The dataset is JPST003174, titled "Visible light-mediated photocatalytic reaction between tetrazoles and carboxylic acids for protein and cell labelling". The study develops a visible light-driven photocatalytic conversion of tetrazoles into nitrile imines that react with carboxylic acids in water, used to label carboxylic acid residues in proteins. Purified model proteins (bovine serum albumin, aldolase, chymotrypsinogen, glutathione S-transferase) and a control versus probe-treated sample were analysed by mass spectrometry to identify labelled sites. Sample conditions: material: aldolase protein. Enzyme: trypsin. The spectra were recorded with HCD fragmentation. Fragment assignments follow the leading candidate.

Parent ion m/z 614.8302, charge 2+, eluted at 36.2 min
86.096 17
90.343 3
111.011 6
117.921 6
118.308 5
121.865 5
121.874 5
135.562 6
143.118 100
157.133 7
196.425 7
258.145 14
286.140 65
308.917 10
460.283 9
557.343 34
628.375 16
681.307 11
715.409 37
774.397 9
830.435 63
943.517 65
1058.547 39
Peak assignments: Imm-L/I 86.10, a2 143.12, a3 258.15, b3 286.14, y7 715.41, y8 830.44, y9 943.52, y10 1058.55
Best candidate: LGDLDAALNQAK (confidence 0.90)
Calculated monoisotopic mass: 1227.6459 Da
Precursor mass error: -0.1 ppm
From protein: Keratin, type II cytoskeletal 79 (KRT79, Q148H7)
Position in protein: 408-419
Organism: Bos taurus
Stretches of unproven order: L1-G2, A6-K12